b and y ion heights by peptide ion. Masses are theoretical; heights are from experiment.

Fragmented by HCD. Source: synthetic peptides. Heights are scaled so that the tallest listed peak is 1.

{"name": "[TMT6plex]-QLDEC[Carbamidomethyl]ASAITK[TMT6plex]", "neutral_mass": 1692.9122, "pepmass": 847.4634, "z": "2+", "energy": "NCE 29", "peaks": [[358.23, 0.450, "b1"], [376.28, 0.440, "y1"], [471.31, 0.260, "b2"], [477.32, 0.690, "y2"], [586.34, 1.000, "b3"], [590.41, 0.220, "y3"], [661.44, 0.090, "y4"], [715.38, 0.200, "b4"], [748.48, 0.270, "y5"], [875.41, 0.090, "b5"], [946.45, 0.110, "b6"], [979.54, 0.250, "y7"], [1033.48, 0.080, "b7"], [1108.59, 0.880, "y8"], [1217.60, 0.280, "b9"], [1223.61, 0.340, "y9"], [1318.65, 0.280, "b10"], [1336.70, 0.410, "y10"]]}

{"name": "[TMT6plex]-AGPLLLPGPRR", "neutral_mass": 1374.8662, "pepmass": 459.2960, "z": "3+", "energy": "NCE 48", "peaks": [[175.12, 0.310, "y1"], [243.15, 0.010, "y4²⁺"], [291.68, 0.060, "y5²⁺"], [301.21, 0.250, "b1"], [358.23, 1.000, "b2"], [428.27, 0.010, "y3"], [455.28, 0.180, "b3"], [485.29, 0.020, "y4"], [568.37, 0.390, "b4"], [582.35, 0.070, "y5"], [681.45, 0.030, "b5"]]}

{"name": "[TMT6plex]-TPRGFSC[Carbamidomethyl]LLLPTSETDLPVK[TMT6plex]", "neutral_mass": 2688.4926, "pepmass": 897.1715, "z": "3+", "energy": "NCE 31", "peaks": [[286.70, 0.070, "y3²⁺"], [331.22, 0.030, "b1"], [343.24, 0.020, "y4²⁺"], [376.28, 0.140, "y1"], [475.34, 0.040, "y2"], [518.27, 0.020, "b7²⁺"], [572.40, 0.800, "y3"], [574.81, 0.130, "b8²⁺"], [631.35, 0.590, "b9²⁺"], [658.37, 0.220, "y10²⁺"], [685.48, 0.240, "y4"], [687.89, 1.000, "b10²⁺"], [714.91, 0.060, "y11²⁺"], [736.42, 0.040, "b11²⁺"], [786.94, 0.090, "b12²⁺"], [800.51, 0.130, "y5"], [830.46, 0.050, "b13²⁺"], [875.49, 0.020, "b6"], [894.98, 0.150, "b14²⁺"], [901.56, 0.140, "y6"], [945.50, 0.080, "b15²⁺"], [1003.02, 0.510, "b16²⁺"], [1030.60, 0.070, "y7"], [1059.56, 0.250, "b17²⁺"], [1108.09, 0.010, "b18²⁺"], [1117.63, 0.090, "y8"], [1131.62, 0.020, "y18²⁺"], [1148.61, 0.050, "b8"], [1157.62, 0.020, "b19²⁺"], [1180.15, 0.160, "y19²⁺"], [1218.68, 0.060, "y9"], [1261.69, 0.130, "b9"], [1315.73, 0.460, "y10"], [1374.78, 0.340, "b10"], [1428.81, 0.040, "y11"]]}

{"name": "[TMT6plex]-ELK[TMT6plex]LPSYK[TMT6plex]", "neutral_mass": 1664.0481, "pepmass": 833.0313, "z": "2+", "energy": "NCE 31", "peaks": [[359.21, 0.180, "b1"], [376.28, 0.320, "y1"], [471.82, 0.030, "b4²⁺"], [472.30, 0.110, "b2"], [539.34, 0.120, "y2"], [563.87, 0.040, "b6²⁺"], [597.39, 0.090, "y6²⁺"], [626.37, 0.040, "y3"], [645.40, 0.050, "b7²⁺"], [653.93, 0.380, "y7²⁺"], [723.42, 1.000, "y4"], [829.55, 0.510, "b3"], [836.51, 0.270, "y5"], [942.64, 0.720, "b4"], [1126.72, 0.060, "b6"], [1193.77, 0.130, "y6"], [1289.79, 0.130, "b7"], [1306.85, 0.120, "y7"]]}

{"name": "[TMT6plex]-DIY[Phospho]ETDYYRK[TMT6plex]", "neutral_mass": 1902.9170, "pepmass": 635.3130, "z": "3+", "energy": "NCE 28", "peaks": [[266.69, 0.020, "y2²⁺"], [345.20, 0.080, "b1"], [348.22, 0.040, "y3²⁺"], [376.28, 0.070, "y1"], [429.76, 1.000, "y4²⁺"], [458.28, 0.020, "b2"], [487.27, 0.070, "y5²⁺"], [537.79, 0.180, "y6²⁺"], [602.31, 0.060, "y7²⁺"], [723.83, 0.030, "y8²⁺"], [764.83, 0.040, "b9²⁺"], [780.37, 0.090, "y9²⁺"], [830.35, 0.060, "b4"], [1046.43, 0.210, "b6"]]}

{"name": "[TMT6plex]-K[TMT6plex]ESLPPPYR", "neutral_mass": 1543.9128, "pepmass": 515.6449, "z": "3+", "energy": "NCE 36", "peaks": [[175.12, 0.380, "y1"], [266.65, 0.040, "y4²⁺"], [294.22, 0.050, "b1²⁺"], [315.17, 0.070, "y5²⁺"], [358.74, 0.180, "b2²⁺"], [402.26, 0.440, "b3²⁺"], [435.24, 0.070, "y3"], [458.80, 1.000, "b4²⁺"], [507.32, 0.260, "b5²⁺"], [532.29, 0.160, "y4"], [555.85, 0.060, "b6²⁺"], [587.43, 0.010, "b1"], [604.38, 0.020, "b7²⁺"], [629.34, 0.430, "y5"], [685.91, 0.100, "b8²⁺"], [716.47, 0.020, "b2"], [742.42, 0.050, "y6"], [803.50, 0.050, "b3"], [829.46, 0.090, "y7"], [916.59, 0.090, "b4"], [958.50, 0.060, "y8"]]}

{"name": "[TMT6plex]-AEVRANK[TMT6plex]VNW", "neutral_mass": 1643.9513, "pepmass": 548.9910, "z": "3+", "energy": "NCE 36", "peaks": [[205.10, 0.071, "y1"], [301.21, 0.143, "b1"], [319.14, 0.071, "y2"], [343.21, 0.143, "b4²⁺"], [430.25, 0.714, "b2"], [529.32, 0.214, "b3"], [608.36, 1.000, "y8²⁺"], [672.88, 0.143, "y9²⁺"], [775.47, 0.143, "y4"], [870.50, 0.143, "b6"], [889.51, 0.071, "y5"], [960.55, 0.143, "y6"]]}

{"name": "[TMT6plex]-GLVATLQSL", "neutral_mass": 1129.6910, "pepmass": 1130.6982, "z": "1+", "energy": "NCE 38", "peaks": [[132.10, 0.020, "y1"], [287.19, 0.340, "b1"], [347.19, 0.010, "y3"], [400.28, 1.000, "b2"], [499.34, 0.890, "b3"], [570.38, 0.760, "b4"], [671.43, 0.570, "b5"], [784.51, 0.150, "b6"], [912.57, 0.090, "b7"], [999.60, 0.020, "b8"]]}

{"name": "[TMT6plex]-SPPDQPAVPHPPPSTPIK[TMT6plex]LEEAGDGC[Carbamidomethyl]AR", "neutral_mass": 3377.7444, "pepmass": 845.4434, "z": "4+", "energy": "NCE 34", "peaks": [[175.12, 0.150, "y1"], [246.16, 0.030, "y2"], [317.20, 0.230, "b1"], [414.26, 0.020, "b2"], [463.21, 0.640, "y4"], [626.33, 0.660, "b4"], [628.34, 0.080, "b10²⁺"], [635.26, 0.050, "y6"], [644.00, 0.050, "y16³⁺"], [676.35, 0.400, "y17³⁺"], [706.29, 0.140, "y7"], [708.70, 0.200, "y18³⁺"], [717.86, 0.050, "y11²⁺"], [754.39, 1.000, "b5"], [774.41, 0.040, "y12²⁺"], [822.93, 0.370, "y13²⁺"], [851.45, 0.090, "b6"], [873.46, 0.110, "y14²⁺"], [916.48, 0.030, "b16²⁺"], [916.97, 0.150, "y15²⁺"], [922.48, 0.470, "b7"], [964.38, 0.090, "y9"], [965.50, 0.640, "y16²⁺"], [1014.03, 0.770, "y17²⁺"], [1021.55, 0.580, "b8"], [1062.55, 0.790, "y18²⁺"], [1077.46, 0.110, "y10"], [1179.61, 0.030, "y20²⁺"], [1255.66, 0.100, "b10"], [1434.72, 0.050, "y11"], [1531.78, 0.040, "y27²⁺"], [1547.80, 0.030, "y12"], [1644.86, 0.130, "y13"], [1929.99, 0.070, "y16"]]}

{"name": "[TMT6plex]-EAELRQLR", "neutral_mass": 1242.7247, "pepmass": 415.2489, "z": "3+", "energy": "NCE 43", "peaks": [[175.12, 1.000, "y1"], [286.68, 0.080, "y4²⁺"], [288.20, 0.260, "y2"], [343.23, 0.950, "y5²⁺"], [359.21, 0.870, "b1"], [407.75, 0.030, "y6²⁺"], [414.74, 0.380, "b5²⁺"], [416.26, 0.460, "y3"], [430.25, 0.790, "b2"], [443.27, 0.210, "y7²⁺"], [478.77, 0.080, "b6²⁺"], [559.29, 0.540, "b3"], [672.38, 0.060, "b4"]]}